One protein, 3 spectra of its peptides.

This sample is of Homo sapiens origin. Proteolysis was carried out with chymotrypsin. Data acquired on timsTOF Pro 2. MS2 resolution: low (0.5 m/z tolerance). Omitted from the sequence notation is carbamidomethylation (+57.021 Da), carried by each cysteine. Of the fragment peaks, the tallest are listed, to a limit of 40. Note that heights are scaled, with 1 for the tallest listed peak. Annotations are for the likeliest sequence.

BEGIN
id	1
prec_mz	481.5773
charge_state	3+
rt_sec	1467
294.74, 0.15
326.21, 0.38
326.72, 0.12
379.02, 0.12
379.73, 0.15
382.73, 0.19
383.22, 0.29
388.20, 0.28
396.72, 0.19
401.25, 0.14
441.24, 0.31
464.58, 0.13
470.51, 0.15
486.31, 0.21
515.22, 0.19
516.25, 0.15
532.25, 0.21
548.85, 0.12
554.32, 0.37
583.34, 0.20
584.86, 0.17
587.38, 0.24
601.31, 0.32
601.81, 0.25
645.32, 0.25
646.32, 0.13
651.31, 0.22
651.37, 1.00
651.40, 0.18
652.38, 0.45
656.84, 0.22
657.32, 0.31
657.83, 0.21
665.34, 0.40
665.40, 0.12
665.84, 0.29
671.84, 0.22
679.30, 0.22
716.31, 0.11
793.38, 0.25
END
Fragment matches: 326.21 is y5++ | 396.72 is b6++ | 441.24 is y3 | 554.32 is y4 | 601.31 is y9++ | 645.32 is b5 | 646.32 is b5 iso1 | 651.37 is y5 | 665.34 is y10++
Leading candidate: IQKCDFPIM[+15.9949]KF
Certainty: 99%

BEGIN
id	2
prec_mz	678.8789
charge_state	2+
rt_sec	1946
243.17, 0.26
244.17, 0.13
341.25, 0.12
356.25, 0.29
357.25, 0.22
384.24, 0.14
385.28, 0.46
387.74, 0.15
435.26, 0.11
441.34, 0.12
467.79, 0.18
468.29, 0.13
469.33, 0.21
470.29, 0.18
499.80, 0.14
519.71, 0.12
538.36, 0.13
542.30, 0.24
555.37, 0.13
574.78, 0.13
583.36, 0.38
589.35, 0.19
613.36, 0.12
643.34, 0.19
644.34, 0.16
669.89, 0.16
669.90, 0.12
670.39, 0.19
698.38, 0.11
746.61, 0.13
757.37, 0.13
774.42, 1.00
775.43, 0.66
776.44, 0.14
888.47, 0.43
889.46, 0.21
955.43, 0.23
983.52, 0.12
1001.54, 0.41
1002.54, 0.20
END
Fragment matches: 243.17 is b2 | 356.25 is b3 | 387.74 is y7++ | 435.26 is y4 | 441.34 is a4 | 469.33 is b4 | 555.37 is a5 | 583.36 is b5 | 613.36 is b11++ or y11-H2O++ | 669.89 is precursor-H2O++ | 757.37 is y7-NH3 | 774.42 is y7 | 888.47 is y8 | 889.46 is y8 iso1 | 983.52 is y9-H2O | 1001.54 is y9 | 1002.54 is y9 iso1
Leading candidate: IEILNPNKMATL
Certainty: 99%

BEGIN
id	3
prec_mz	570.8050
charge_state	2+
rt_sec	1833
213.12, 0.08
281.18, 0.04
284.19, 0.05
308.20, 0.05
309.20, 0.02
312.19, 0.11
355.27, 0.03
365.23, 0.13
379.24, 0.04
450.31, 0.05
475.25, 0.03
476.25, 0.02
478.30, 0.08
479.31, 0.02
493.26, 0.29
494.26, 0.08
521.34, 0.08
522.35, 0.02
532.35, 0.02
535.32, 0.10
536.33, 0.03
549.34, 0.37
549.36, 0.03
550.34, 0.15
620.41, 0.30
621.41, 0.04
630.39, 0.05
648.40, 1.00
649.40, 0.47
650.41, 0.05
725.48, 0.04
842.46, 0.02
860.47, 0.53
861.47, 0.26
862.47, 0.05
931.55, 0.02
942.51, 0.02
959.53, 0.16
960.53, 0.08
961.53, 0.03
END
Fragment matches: 281.18 is y2 | 308.20 is b3 | 365.23 is b4 | 450.31 is a5 | 475.25 is y4-H2O | 478.30 is b5 | 479.31 is b5 iso1 | 493.26 is y4 | 494.26 is y4 iso1 | 521.34 is a6 | 549.34 is b6 | 620.41 is a7 | 630.39 is b7-H2O | 648.40 is b7 | 649.40 is b7 iso1 | 842.46 is b9-H2O | 860.47 is b9 | 861.47 is b9 iso1 | 931.55 is a10 | 942.51 is b10-NH3 | 959.53 is b10 | 960.53 is b10 iso1
Leading candidate: GHIGIAVPDVY
Certainty: 99%

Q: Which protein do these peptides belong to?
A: Lactoylglutathione lyase (GLO1, Q04760).

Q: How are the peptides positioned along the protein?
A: IQKCDFPIMKF (58-68), GHIGIAVPDVY (126-136), IEILNPNKMATL (172-183).

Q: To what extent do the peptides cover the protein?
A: Coverage = 34/184 residues = 18%.